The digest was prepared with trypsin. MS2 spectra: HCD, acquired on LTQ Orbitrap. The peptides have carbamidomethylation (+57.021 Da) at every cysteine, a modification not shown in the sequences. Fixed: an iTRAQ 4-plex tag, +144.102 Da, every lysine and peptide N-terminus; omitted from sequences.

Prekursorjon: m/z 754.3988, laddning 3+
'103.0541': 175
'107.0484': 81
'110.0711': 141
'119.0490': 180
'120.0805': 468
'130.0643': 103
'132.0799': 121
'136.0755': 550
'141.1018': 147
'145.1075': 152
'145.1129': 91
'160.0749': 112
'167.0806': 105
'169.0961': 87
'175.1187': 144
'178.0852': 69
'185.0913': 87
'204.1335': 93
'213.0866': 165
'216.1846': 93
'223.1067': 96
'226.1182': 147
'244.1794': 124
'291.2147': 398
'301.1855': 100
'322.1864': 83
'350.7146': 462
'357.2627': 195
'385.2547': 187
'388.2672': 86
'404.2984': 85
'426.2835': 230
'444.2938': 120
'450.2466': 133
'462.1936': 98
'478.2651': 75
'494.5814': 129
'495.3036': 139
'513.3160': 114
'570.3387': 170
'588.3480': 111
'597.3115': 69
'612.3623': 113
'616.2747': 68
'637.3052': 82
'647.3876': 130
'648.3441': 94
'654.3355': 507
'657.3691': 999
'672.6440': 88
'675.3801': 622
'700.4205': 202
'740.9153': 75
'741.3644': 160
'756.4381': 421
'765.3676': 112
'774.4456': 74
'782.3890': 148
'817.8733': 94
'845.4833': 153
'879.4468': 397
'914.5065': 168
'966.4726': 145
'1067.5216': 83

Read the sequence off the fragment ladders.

Taking the precursor at m/z 754.3988 with its charge of 3+, we get a neutral mass of 2260.175 Da.

y ions: C-terminus first, starting mass water plus a proton (19.018):
y1 175.1187: +156.1009 = R
y2 322.1864: +147.0677 = F
y3 450.2466: +128.0602 = Q
y4 597.3115: +147.0649 = F
y5 654.3355: +57.0240 = G
y6 782.3890: +128.0535 = Q
y7 879.4468: +97.0578 = P
y8 966.4726: +87.0258 = S
y9 1067.5216: +101.0490 = T
Gap between the last y ion and the whole peptide (MH+): 1193.66 = a gap, left open

Stepping through the b ions from the N-terminus, beginning from a proton (1.007):
b1 244.1794: +243.1721 = V with the terminal +144.10
b2 357.2627: +113.0833 = L/I
b3 444.2938: +87.0311 = S
b5 588.3480: +144.0542 = a gap, perhaps G + S
b6 675.3801: +87.0321 = S
b7 774.4456: +99.0655 = V
b8 845.4833: +71.0377 = A

Given the precursor mass, the b ion at 845.4833 and the y ion at 1067.5216 break bonds that are 349.18 apart: a gap, left open

Together the steps give VLS<144.0542>SVA<349.18>TSPQGFQFR, with each open stretch written as its mass. Read L as L or I.

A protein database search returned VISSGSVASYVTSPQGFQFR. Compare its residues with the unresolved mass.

SG accounts for the 144.0542 gap (calc. 144.053).
SYV accounts for the 349.18 gap (calc. 349.164).
Calculated mass 2260.161 Da; observed 2260.175 Da.

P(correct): 99%
Fragment assignments:
mz,ion
657.3691,b6-H2O
675.3801,b6
136.0755,imm Y
654.3355,y5
120.0805,imm F
756.4381,b7-H2O
879.4468,y7
426.2835,b3-H2O
357.2627,b2
570.3387,b5-H2O
914.5065,b9-H2O
845.4833,b8
145.1075,whole tag
782.3890,y6
226.1182,int. PQ
966.4726,y8
175.1187,y1
450.2466,y3
647.3876,a6
244.1794,b1
444.2938,b3
513.3160,b4-H2O
765.3676,y6-NH3
588.3480,b5
167.0806,int. SP-H2O
216.1846,a1
185.0913,int. SP
322.1864,y2
1067.5216,y9
637.3052,y5-NH3
774.4456,b7
597.3115,y4